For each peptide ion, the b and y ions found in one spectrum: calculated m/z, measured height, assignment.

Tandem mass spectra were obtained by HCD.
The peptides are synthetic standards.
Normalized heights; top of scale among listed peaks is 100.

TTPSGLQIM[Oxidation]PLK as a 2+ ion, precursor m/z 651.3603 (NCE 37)
147.1128;46% y1+
203.1026;43% b2+
260.1969;8% y2+
357.2496;100% y3+
504.2850;33% y4+
550.3126;43% y10++
617.3691;22% y5+
745.4277;21% y6+
858.5117;5% y7+
915.5332;42% y8+
1002.5652;53% y9+
1099.6180;28% y10+

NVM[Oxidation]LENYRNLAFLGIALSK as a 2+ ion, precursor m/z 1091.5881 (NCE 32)
147.1128;22% y1+
214.1186;15% b2+
234.1448;88% y2+
347.2289;62% y3+
361.1540;22% b3+
418.2660;100% y4+
474.2381;5% b4+
531.3501;15% y5+
575.7691;5% b9++
588.3715;73% y6+
603.2807;2% b5+
632.3112;15% b10++
667.8297;40% b11++
701.4556;25% y7+
741.3639;38% b12++
790.4514;5% y14++
797.9059;18% b13++
826.4167;50% b14++
848.5240;25% y8+
882.9587;5% b15++
911.5147;5% y16++
918.4773;8% b16++
985.0324;5% y17++
1146.6881;5% y11+
1263.6150;12% b10+
1334.6521;22% b11+
1481.7206;15% b12+
1594.8046;8% b13+

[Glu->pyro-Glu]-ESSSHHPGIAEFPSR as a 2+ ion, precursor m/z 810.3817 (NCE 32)
175.1190;6% y1+
359.2037;9% y3+
487.2587;3% y9++
506.2722;17% y4+
510.1943;51% b5+
555.7881;5% y10++
624.3176;2% y11++
635.3148;3% y5+
647.2532;34% b6+
706.3519;7% y6+
744.3060;1% b7+
819.4359;2% y7+
876.4574;8% y8+
914.4115;3% b9+
973.5101;100% y9+
985.4486;1% b10+
1110.5691;13% y10+
1114.4912;3% b11+
1261.5596;1% b12+

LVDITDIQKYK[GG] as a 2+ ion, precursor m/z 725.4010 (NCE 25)
213.1598;28% b2+
261.1557;31% y1+
328.1867;74% b3+
424.2191;24% y2+
441.2708;17% b4+
505.2693;6% y7++
542.3184;15% b5+
552.3140;30% y3+
561.8113;4% y8++
619.3248;28% y9++
657.3454;19% b6+
668.8590;14% y10++
680.3726;38% y4+
770.4294;13% b7+
793.4567;24% y5+
898.4880;5% b8+
908.4836;49% y6+
1009.5313;100% y7+
1026.5830;4% b9+
1122.6154;19% y8+
1189.6464;21% b10+
1237.6423;60% y9+
1336.7107;2% y10+